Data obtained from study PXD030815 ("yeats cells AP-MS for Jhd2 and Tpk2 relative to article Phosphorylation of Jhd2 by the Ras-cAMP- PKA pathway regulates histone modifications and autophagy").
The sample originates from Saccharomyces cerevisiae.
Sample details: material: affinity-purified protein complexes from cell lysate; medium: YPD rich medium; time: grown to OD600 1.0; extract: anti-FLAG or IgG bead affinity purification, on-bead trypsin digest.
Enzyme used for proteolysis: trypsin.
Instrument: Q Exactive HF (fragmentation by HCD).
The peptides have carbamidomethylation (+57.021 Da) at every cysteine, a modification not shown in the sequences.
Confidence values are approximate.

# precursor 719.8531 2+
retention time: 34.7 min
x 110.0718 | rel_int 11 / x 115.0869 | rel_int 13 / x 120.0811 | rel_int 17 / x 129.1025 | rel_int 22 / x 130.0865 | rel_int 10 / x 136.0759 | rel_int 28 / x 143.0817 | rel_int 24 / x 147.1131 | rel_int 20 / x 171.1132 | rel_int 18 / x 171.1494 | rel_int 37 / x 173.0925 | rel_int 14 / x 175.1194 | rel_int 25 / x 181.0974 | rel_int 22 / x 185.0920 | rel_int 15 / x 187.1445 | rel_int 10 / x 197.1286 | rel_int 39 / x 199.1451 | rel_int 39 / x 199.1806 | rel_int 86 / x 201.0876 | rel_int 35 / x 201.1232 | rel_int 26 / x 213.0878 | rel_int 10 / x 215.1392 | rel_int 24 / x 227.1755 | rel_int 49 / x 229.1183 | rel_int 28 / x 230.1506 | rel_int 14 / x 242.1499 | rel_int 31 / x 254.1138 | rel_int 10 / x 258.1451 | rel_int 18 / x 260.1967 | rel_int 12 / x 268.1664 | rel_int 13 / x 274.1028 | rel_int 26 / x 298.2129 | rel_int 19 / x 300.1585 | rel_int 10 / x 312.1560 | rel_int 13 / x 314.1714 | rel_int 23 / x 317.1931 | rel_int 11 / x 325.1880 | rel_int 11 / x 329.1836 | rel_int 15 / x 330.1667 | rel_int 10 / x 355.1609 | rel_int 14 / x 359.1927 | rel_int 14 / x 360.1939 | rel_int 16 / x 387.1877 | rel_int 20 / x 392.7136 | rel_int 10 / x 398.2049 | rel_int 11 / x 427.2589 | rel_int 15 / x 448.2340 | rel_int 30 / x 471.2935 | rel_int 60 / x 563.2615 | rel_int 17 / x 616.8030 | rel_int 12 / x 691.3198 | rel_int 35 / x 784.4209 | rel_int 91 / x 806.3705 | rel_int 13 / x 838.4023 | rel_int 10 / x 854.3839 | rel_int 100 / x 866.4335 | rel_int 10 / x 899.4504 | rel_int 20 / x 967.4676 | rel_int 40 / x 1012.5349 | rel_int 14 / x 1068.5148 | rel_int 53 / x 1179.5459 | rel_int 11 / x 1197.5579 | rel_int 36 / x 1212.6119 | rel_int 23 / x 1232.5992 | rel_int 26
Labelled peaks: y1+ (175.1194) | y3+ (317.1931) | y4+ (448.2340) | y5+ (563.2615) | y6+ (691.3198) | y7+ (854.3839) | y8+ (967.4676) | y9+ (1068.5148) | y10+ (1197.5579) | b2+ (143.0817) | b3+ (242.1499) | y10-H2O+ (1179.5459) | a2+ (115.0869) | int. VET-H2O (312.1560) | int. VET (330.1667) | immonium Y (136.0759)
Putative IDs:
1. AAVETLYQDMAAR [99%]
Chemical formula: C61H99N17O21S | Precursor mass error: -0.4 ppm | Bonds covered: 10 of 12 | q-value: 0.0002 | Protein match: Large ribosomal subunit protein eL20A (RPL20A, P0CX23) | Residues: 101-113 | Protein's organism: Saccharomyces cerevisiae | Precursor neutral mass: 1437.692 Da | Stretches of unproven order: none